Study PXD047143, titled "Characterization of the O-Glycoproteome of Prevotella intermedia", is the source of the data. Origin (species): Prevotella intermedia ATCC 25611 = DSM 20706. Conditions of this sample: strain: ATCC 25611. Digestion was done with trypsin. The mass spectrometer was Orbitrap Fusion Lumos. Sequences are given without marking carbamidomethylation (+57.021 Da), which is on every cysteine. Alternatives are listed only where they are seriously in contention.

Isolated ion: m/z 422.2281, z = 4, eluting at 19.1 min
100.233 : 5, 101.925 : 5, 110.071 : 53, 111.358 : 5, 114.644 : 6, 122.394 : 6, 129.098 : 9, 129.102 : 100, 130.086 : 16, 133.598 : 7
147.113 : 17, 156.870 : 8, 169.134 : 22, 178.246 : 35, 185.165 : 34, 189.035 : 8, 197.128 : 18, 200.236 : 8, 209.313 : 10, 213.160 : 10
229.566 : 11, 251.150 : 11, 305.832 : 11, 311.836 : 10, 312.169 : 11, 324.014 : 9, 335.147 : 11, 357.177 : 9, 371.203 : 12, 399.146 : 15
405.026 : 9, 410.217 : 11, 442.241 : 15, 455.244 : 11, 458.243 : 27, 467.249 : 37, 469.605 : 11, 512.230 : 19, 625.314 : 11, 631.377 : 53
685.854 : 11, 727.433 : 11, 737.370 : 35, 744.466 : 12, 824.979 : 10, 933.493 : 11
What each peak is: 129.102 [y1-H2O]; 110.071 [imm H]; 467.249 [y9 2+]; 737.370 [y7]; 458.243 [y9-H2O 2+]; 512.230 [b4]; 147.113 [y1]; 130.086 [y1-NH3]; 442.241 [y4]; 399.146 [b3]; 371.203 [y3]; 625.314 [b5]; 335.147 [b3-CH4SO]; 933.493 [y9]; 312.169 [y9 3+ 13C]; 311.836 [y9 3+]
What it could be:
1. NM[+15.9949]HLLKPVSAHASHK (prob. 0.99)
Modified residues: oxidation on M2 | Monoisotopic mass: 1684.8831 Da | Error: +0.1 ppm | Intensity explained: 51% | Cleavages seen: 8 of 14 | Measured neutral mass: 1684.883 Da | Residues the ladder does not order: N1-H3, P7-V8, S9-H11, S13-H14